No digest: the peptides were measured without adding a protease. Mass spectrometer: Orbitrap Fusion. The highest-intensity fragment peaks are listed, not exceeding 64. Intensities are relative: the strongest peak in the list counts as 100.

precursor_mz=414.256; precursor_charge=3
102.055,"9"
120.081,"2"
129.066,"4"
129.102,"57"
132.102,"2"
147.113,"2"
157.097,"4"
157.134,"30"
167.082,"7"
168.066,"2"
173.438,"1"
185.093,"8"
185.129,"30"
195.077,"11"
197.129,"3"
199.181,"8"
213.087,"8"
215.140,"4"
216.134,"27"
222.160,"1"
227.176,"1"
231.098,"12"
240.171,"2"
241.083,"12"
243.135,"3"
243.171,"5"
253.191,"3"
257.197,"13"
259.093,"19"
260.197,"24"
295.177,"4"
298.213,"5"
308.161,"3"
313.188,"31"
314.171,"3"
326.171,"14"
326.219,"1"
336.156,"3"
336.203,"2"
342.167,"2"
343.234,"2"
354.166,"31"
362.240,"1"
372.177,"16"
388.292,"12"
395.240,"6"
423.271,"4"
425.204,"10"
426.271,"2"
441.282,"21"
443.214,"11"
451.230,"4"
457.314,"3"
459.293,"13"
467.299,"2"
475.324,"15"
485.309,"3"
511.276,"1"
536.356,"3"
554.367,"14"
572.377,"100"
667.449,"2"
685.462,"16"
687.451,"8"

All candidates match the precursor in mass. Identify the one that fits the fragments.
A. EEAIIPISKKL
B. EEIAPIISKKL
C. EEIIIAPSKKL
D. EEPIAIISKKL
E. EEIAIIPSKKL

E (EEIAIIPSKKL). Ion matches (b and y): 8 for A, 7 for B, 7 for C, 5 for D and 10 for E.

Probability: 0.99
Assigned peaks: 132.10 (y1); 260.20 (y2); 388.29 (y3); 475.32 (y4); 572.38 (y5); 685.46 (y6); 343.23 (y6++); 259.09 (b2); 372.18 (b3); 443.21 (b4); 243.17 (y2-NH3); 457.31 (y4-H2O); 554.37 (y5-H2O); 667.45 (y6-H2O); 241.08 (b2-H2O); 354.17 (b3-H2O); 425.20 (b4-H2O); 102.06 (a1); 231.10 (a2); 157.10 (int(PS-CO)); 157.13 (int(IA-CO)); 167.08 (int(PS-H2O)); 185.09 (int(PS)); 185.13 (int(IA)); 199.18 (int(II-CO)); 215.14 (int(EI-CO)); 216.13 (int(SK)); 227.18 (int(II)); 243.14 (int(EI)); 257.20 (int(KK)); 295.18 (int(PSK-H2O)); 298.21 (int(IAI)); 313.19 (int(PSK)); 314.17 (int(EIA)); 426.27 (int(IPSK)); 441.28 (int(PSKK))